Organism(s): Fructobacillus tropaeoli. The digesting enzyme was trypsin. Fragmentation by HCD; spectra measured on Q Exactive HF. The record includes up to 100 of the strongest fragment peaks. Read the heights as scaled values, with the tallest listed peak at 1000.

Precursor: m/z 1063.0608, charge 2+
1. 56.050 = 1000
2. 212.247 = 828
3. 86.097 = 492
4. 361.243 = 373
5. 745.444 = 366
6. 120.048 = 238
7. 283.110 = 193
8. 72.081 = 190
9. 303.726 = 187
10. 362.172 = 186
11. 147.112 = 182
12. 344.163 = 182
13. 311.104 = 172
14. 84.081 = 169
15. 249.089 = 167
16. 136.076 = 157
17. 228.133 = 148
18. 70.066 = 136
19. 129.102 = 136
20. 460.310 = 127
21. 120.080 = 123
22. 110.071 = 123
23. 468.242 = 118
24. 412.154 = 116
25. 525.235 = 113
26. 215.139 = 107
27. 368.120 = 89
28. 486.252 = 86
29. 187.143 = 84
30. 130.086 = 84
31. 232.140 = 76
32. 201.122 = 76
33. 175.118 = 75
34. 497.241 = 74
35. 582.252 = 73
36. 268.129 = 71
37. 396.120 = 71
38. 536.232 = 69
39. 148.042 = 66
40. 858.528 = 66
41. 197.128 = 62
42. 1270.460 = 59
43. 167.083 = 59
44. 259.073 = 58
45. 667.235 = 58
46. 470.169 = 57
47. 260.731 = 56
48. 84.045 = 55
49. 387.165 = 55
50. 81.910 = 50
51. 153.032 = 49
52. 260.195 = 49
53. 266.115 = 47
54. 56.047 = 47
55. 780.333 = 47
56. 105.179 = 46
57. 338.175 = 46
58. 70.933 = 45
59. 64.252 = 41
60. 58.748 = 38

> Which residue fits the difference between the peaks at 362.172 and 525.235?
Gap 163.063: tyrosine (Y), residue mass 163.063.

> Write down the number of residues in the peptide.
20 residues in total.

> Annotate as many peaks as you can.
mz,ion
70.066,immonium P
72.081,immonium V
84.045,immonium E-H2O
84.081,immonium K-NH3
86.097,immonium L/I
129.102,y1-H2O
130.086,y1-NH3
136.076,immonium Y
147.112,y1
187.143,a2
197.128,b2-H2O
215.139,b2
260.195,y2
344.163,b3-H2O
361.243,y3
362.172,b3
412.154,internal TM[+15.9949]Y
460.310,y4
486.252,internal PSTVT
497.241,a4
525.235,b4
582.252,b5
745.444,y7
858.528,y8

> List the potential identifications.
1) ITM[+15.9949]YGSEVLGAELPSTVTLK 99%

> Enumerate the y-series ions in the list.
y1, y2, y3, y4, y7 and y8.

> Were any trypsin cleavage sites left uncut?
Zero missed sites.

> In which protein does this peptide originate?
Elongation factor P (efp, A0A3F3H0B9), residues 114 to 133.